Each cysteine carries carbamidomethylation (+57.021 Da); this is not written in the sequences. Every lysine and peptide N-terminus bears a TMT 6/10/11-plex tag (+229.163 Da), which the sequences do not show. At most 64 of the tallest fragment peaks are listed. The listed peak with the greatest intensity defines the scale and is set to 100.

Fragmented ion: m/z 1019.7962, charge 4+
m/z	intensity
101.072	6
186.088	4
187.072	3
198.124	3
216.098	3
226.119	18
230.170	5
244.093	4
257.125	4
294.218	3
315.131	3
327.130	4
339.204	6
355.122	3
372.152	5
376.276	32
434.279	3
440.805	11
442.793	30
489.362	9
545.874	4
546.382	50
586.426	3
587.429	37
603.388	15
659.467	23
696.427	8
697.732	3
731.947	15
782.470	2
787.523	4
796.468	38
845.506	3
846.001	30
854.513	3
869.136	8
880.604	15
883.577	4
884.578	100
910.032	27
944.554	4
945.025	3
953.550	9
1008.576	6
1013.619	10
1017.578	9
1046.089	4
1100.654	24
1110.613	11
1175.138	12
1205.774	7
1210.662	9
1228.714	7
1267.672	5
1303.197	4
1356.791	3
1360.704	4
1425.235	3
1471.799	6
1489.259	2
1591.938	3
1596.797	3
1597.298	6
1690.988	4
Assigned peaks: 101.072 is imm Q, 186.088 is internal-QG, 187.072 is internal-GE, 198.124 is internal-PQ-CO, 216.098 is internal-QS, 226.119 is internal-PQ, 230.170 is whole tag, 244.093 is internal-DQ, 257.125 is internal-QQ, 294.218 is b1^2, 315.131 is internal-QGE, 339.204 is internal-PQL, 372.152 is internal-DQQ, 376.276 is y1, 434.279 is y6-NH3^2, 440.805 is b4^2, 442.793 is y6^2, 489.362 is y2, 545.874 is b6^2, 546.382 is y3, 587.429 is b1, 603.388 is b7^2, 659.467 is y4, 696.427 is b8^2, 731.947 is b9^2, 787.523 is y5, 796.468 is b10^2, 846.001 is b11^2, 880.604 is b4, 884.578 is y6, 910.032 is b12^2, 945.025 is b13-NH3^2, 953.550 is b13^2, 1008.576 is b14-H2O^2, 1013.619 is y7, 1017.578 is b14^2, 1046.089 is b15^2, 1100.654 is y8, 1110.613 is b16^2, 1175.138 is b17^2, 1205.774 is b7, 1228.714 is y9, 1267.672 is b19^2, 1303.197 is b20^2, 1360.704 is b21^2, 1471.799 is y11, 1591.938 is b10, 1596.797 is b25^2, 1597.298 is b25^2 13C, 1690.988 is b11
Top hit: KPPVPLDWAEVQSQGEEANADQQSEPQLGLK (0.99)
Mods: only the fixed ones
Monoisotopic mass: 4075.1471 Da
Matched intensity: 92%
Backbone bonds with an ion: 26 of 30
Protein's organism: Rattus norvegicus

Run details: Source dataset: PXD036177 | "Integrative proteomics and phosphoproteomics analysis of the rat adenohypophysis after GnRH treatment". Origin (species): Rattus norvegicus. The sample: material: adenohypophysis; multiplexed conditions: negative control and GnRH (gonadorelin) treated. Proteolysis was carried out with trypsin. The peptide ions were fragmented by HCD; the mass spectrometer was Q Exactive HF.